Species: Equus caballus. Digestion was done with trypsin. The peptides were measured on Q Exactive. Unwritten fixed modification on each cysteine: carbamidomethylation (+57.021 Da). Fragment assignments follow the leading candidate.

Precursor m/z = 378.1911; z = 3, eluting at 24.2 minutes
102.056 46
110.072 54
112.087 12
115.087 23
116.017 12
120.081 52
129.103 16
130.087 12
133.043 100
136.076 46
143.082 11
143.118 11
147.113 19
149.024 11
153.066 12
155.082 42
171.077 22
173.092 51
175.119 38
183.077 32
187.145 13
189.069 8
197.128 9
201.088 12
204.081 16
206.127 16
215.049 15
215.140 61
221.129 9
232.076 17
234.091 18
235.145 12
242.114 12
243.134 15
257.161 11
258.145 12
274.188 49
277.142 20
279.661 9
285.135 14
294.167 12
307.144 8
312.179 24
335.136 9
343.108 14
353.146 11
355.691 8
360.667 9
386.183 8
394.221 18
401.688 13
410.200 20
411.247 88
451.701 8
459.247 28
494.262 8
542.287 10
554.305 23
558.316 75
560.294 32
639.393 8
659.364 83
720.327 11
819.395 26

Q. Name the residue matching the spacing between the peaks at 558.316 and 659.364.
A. The difference is 101.048, which corresponds to threonine (T), residue mass 101.048.

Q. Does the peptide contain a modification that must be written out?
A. No modifications to list.

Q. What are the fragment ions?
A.
ion	m/z
y2 +RV	274.188
y3 +H	411.247
y3 2+	206.127
y4 +F	558.316
y4 2+	279.661
y5 +T	659.364
y6 +C	819.395
y6 2+	410.200
b2 +LE	243.134
y2-NH3	257.161
y3-NH3	394.221
y6-NH3 2+	401.688
a2	215.140
int(TFH)	386.183
int(TFHR)	542.287
E immonium	102.056
H immonium	110.072
R-NH3 immonium	112.087
F immonium	120.081
C(cam) immonium	133.043

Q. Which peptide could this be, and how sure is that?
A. LEACTFHRV
Confidence in the match: secure
Close rivals: none

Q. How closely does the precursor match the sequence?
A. theoretical_mz=378.1904; error=+1.7 ppm.

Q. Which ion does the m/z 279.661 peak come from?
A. m/z: 279.661 | Ion: y4 2+ | Description: the last 4 residues (FHRV), charge 2+

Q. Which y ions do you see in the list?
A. y2, y3, y4, y5 and y6.

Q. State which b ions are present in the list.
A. b2.